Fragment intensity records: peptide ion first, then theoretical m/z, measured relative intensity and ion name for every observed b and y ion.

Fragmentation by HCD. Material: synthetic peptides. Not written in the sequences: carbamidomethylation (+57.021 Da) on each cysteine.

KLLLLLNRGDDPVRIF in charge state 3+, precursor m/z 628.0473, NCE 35
166.086 209 y1
242.186 128 b2
279.170 35 y2
355.270 93 b3
435.271 35 y3
468.354 58 b4
537.788 12 y9^2+
581.438 23 b5
594.810 70 y10^2+
626.375 93 b11^2+
631.393 999 y5
651.352 186 y11^2+
707.894 360 y12^2+
746.420 105 y6
764.436 441 y13^2+
820.978 837 y14^2+
877.520 441 y15^2+
918.468 23 y8

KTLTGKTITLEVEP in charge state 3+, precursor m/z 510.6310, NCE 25
116.071 999 y1
230.150 10 b2
245.113 30 y2
343.234 20 b3
344.182 40 y3
444.282 30 b4
472.792 20 b9^2+
501.303 10 b5
529.334 50 b10^2+
593.856 340 b11^2+
629.398 120 b6
643.390 420 b12^2+
707.911 480 b13^2+
843.530 20 b8
944.578 20 b9
1057.662 20 b10
1186.704 30 b11

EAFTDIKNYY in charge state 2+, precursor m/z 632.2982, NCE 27
182.081 999 y1
201.087 859 b2
345.145 310 y2
348.155 210 b3
449.203 40 b4
458.724 50 y7^2+
459.187 70 y3
460.230 10 b8^2+
532.258 160 y8^2+
541.761 20 b9^2+
564.230 100 b5
587.282 709 y4
677.314 70 b6
700.366 470 y5
805.409 40 b7
815.393 619 y6
916.441 689 y7
919.452 240 b8
1063.510 340 y8
1082.515 170 b9
1134.547 30 y9

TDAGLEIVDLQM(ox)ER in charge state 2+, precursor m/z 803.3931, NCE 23
175.119 87 y1
217.082 188 b2
288.119 159 b3
304.162 101 y2
345.140 333 b4
451.197 261 y3
458.225 608 b5
574.784 29 y9^2+
579.255 405 y4
587.267 680 b6
631.326 29 y10^2+
659.837 58 y11^2+
692.340 246 y5
695.356 246 y12^2+
700.351 507 b7
799.420 261 b8
807.367 912 y6
906.435 999 y7
914.447 87 b9
1019.519 608 y8
1027.531 58 b10
1148.562 637 y9
1155.589 29 b11
1261.646 72 y10
1318.667 101 y11
1389.704 29 y12

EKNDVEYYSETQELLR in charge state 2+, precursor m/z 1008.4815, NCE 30
175.119 140 y1
258.145 90 b2
288.203 60 y2
372.188 130 b3
401.287 100 y3
487.215 170 b4
530.330 60 y4
586.283 100 b5
651.322 10 y10^2+
658.388 80 y5
715.326 80 b6
759.436 220 y6
878.389 60 b7
888.479 140 y7
943.960 100 y15^2+
975.511 699 y8
1041.452 50 b8
1138.574 849 y9
1301.637 919 y10
1430.680 999 y11
1529.748 250 y12
1644.775 190 y13
1758.818 250 y14

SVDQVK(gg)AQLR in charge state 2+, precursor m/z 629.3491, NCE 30
175.119 210 y1
187.108 300 b2
288.203 120 y2
302.135 120 b3
414.756 100 y6^2+
416.262 160 y3
430.193 190 b4
478.785 50 y7^2+
487.299 519 y4
529.262 120 b5
536.299 290 y8^2+
585.833 50 y9^2+
729.437 999 y5
771.400 40 b6
828.505 549 y6
956.564 200 y7
970.495 30 b8
1071.591 629 y8
1083.579 40 b9

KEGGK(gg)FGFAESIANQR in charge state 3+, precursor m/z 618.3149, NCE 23
175.119 30 y1
258.145 20 b2
301.174 30 y5^2+
303.178 50 y2
315.166 20 b3
344.690 50 y6^2+
372.188 20 b4
381.201 30 b6^2+
409.212 40 y7^2+
409.711 50 b7^2+
417.220 300 y3
444.730 60 y8^2+
483.246 210 b8^2+
488.258 999 y4
518.265 30 y9^2+
518.764 420 b9^2+
546.775 20 y10^2+
583.285 549 b10^2+
601.342 340 y5
614.326 60 b5
620.309 20 y11^2+
626.801 420 b11^2+
683.344 280 b12^2+
688.374 769 y6
718.862 130 b13^2+
761.394 90 b6
775.884 30 b14^2+
798.400 70 y14^2+
817.416 450 y7
818.416 240 b7
839.913 30 b15^2+
862.921 100 y15^2+
888.453 250 y8
965.484 140 b8
1035.522 30 y9
1036.521 120 b9
1092.543 40 y10
1165.564 50 b10
1252.596 30 b11

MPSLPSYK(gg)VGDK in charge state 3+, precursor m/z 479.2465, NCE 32
147.113 250 y1
209.618 20 y4^2+
229.101 90 b2
262.140 160 y2
316.133 150 b3
319.161 649 y3
330.687 50 y5^2+
412.219 480 y6^2+
418.230 989 y4
429.217 310 b4
455.735 10 y7^2+
504.261 599 y8^2+
526.269 70 b5
560.803 80 y9^2+
613.301 140 b6
652.846 130 y11^2+
660.367 390 y5
776.365 40 b7
823.431 999 y6
910.463 150 y7
1007.516 649 y8
1018.503 10 b8
1120.600 50 y9
1207.632 50 y10

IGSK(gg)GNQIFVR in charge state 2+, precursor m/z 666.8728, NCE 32
171.113 50 b2
175.119 180 y1
258.145 30 b3
274.187 110 y2
421.256 340 y3
500.283 40 b4
530.283 10 b9^2+
534.340 160 y4
538.304 150 y8^2+
557.304 20 b5
581.820 170 y9^2+
610.331 160 y10^2+
662.398 120 y5
671.347 10 b6
776.441 180 y6
799.406 40 b7
833.463 999 y7
912.490 20 b8
1059.558 10 b9
1075.601 80 y8
1162.633 80 y9
1219.654 150 y10

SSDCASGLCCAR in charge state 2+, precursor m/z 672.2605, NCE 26
175.071 50 b2
175.119 50 y1
246.156 50 y2
290.098 80 b3
406.187 120 y3
450.129 90 b4
521.166 120 b5
527.715 120 y9^2+
566.217 370 y4
585.228 70 y10^2+
608.198 50 b6
628.744 20 y11^2+
665.220 20 b7
679.301 130 y5
736.323 549 y6
778.304 50 b8
823.355 999 y7
894.392 500 y8
1054.423 140 y9
1169.450 90 y10

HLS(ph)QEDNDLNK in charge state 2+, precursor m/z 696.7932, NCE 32
147.113 240 y1
251.150 999 b2
261.156 509 y2
302.158 120 y5^2+
374.240 240 y3
418.149 30 b3
489.267 70 y4
510.177 50 b8^2+
546.207 20 b4
603.310 170 y5
675.250 100 b5
718.337 110 y6
790.277 110 b6
847.379 80 y7
904.320 90 b7
975.438 110 y8
1019.347 350 b8
1132.431 120 b9
1142.436 120 y9
1246.474 40 b10

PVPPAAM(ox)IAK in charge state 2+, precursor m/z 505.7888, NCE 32
147.113 30 y1
197.128 120 b2
218.150 10 y2
359.202 220 y7^2+
407.728 999 y8^2+
533.308 10 b6
549.307 20 y5
620.344 40 y6
717.396 230 y7
814.449 320 y8

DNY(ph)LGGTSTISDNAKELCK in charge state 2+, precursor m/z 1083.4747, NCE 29
147.113 40 y1
230.077 190 b2
307.143 280 y2
420.228 160 y3
473.107 999 b3
549.270 170 y4
586.191 180 b4
643.212 70 b5
677.365 120 y5
683.338 30 y12^2+
700.234 40 b6
733.861 20 y13^2+
748.402 90 y6
762.372 40 y14^2+
790.883 130 y15^2+
801.281 90 b7
847.425 160 y16^2+
862.445 190 y7
968.940 90 y17^2+
977.472 140 y8
1025.961 200 y18^2+
1064.504 549 y9
1177.588 190 y10
1278.636 110 y11
1365.668 190 y12
1466.716 60 y13
1580.758 270 y15
1693.843 40 y16